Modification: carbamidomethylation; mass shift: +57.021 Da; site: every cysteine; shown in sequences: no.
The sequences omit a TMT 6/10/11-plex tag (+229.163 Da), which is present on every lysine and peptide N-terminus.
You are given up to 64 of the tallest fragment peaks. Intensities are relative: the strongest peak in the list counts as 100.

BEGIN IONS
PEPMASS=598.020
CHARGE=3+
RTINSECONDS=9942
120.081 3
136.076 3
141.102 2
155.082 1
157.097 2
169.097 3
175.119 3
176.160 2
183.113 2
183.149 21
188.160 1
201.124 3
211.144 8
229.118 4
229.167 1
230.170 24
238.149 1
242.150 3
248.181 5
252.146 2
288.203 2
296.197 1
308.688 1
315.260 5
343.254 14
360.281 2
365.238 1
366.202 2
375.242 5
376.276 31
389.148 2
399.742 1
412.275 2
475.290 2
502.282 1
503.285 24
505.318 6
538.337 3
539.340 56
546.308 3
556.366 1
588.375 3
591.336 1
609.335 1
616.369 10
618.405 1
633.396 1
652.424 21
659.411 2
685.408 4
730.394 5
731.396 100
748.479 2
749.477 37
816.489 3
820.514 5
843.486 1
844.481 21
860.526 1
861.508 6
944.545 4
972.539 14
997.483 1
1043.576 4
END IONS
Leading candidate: ICLDLQAPLYK
Probability: 0.99
Next best: none close
Modifications: only the fixed ones; Molecular formula: C77[13C]8H140N16[15N]2O21S; Theoretical neutral mass: 1791.0370 Da; Intensity explained: 85%; Cleavages seen: 10 of 10; Organism: Homo sapiens; Observed mass: 1791.038 Da; Order not shown by the fragments: none
Explained peaks: 376.276 [y1] | 539.340 [y2] | 652.424 [y3] | 749.477 [y4] | 375.242 [y4(2+)] | 820.514 [y5] | 343.254 [b1] | 503.285 [b2] | 616.369 [b3] | 731.396 [b4] | 844.481 [b5] | 972.539 [b6] | 1043.576 [b7] | 315.260 [a1] | 475.290 [a2] | 588.375 [a3] | 816.489 [a5] | 944.545 [a6] | 141.102 [internal-AP-28] | 169.097 [internal-AP] | 183.149 [internal-PL-28] | 201.124 [internal-LD-28] | 211.144 [internal-PL] | 229.118 [internal-LD] | 242.150 [internal-LQ] | 389.148 [internal-CLD] | 136.076 [Y immonium] | 230.170 [cleaved tag]

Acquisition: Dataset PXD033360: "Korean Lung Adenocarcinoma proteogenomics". Taxon: Homo sapiens. Sample conditions: material: lung tissue; clinical group: never-smoker lung adenocarcinoma without EGFR or ALK alteration; extract: tryptic peptides, high-pH reversed-phase fraction, global proteome; fraction: 20. The peptides result from digestion with trypsin. MS/MS on Q Exactive, fragmentation by HCD.